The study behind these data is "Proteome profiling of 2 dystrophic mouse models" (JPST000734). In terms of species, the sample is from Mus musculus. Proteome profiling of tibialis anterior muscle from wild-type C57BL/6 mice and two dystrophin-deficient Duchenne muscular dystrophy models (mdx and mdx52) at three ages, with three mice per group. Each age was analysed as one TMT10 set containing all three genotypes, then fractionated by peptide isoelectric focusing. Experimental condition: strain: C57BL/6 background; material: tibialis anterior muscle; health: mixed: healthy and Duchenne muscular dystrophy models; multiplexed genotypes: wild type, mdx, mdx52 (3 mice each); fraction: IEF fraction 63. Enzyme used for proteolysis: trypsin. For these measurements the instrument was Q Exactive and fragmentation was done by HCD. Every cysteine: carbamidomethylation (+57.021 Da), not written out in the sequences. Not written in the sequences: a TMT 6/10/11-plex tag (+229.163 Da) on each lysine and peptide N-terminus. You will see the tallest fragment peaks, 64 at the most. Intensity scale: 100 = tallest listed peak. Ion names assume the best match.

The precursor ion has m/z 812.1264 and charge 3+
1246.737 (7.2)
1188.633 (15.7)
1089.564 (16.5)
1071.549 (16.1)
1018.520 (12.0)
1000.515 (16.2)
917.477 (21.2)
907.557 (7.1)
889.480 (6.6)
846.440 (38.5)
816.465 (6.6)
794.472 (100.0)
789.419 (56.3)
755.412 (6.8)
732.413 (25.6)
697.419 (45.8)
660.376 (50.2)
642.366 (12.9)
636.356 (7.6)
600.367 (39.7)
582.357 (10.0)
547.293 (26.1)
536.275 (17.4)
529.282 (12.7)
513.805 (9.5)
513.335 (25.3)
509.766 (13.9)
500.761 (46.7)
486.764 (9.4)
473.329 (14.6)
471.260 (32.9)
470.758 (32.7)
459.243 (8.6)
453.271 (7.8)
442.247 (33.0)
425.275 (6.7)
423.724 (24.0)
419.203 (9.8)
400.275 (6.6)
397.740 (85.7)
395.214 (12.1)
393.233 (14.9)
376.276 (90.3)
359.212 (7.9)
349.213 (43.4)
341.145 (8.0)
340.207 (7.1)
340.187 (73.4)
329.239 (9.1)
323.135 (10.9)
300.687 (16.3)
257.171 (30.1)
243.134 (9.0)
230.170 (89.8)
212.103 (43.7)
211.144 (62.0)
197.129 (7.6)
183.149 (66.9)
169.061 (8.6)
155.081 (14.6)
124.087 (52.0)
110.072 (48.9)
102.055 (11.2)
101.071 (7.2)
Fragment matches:
mz,ion
794.472,y5
376.276,y1
230.170,intact tag
397.740,y5^2
340.187,internal-PLE
183.149,internal-PL-CO
211.144,internal-PL
789.419,b5
660.376,b4
110.072,imm H
697.419,y4
349.213,y4^2
600.367,y3
846.440,b6
442.247,b2-H2O
257.171,y2^2
547.293,b3
513.335,y2
917.477,b7
1089.564,b9
300.687,y3^2
1000.515,b8-H2O
1071.549,b9-H2O
1188.633,b10
642.366,b4-H2O
529.282,b3-H2O
1018.520,b8
102.055,imm E
582.357,y3-H2O
419.203,internal-PPSH
243.134,internal-LE
359.212,b1
453.271,internal-PLEI
197.129,internal-VP
1246.737,y9
907.557,y6
340.207,y4-H2O^2
889.480,a7
Ranking:
1) ETSLEGATAVPLEIPPSHK [0.99]
Modifications: only the fixed ones; Molecular formula: C103[13C]8H182N24[15N]2O34; Calculated monoisotopic mass: 2433.3521 Da; Precursor error: +2.2 ppm; Matched intensity: 73%; Bonds covered: 15 of 18; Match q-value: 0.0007; Protein: Nascent polypeptide-associated complex subunit alpha, muscle-specific form (Naca, P70670); Protein positions: 1444-1462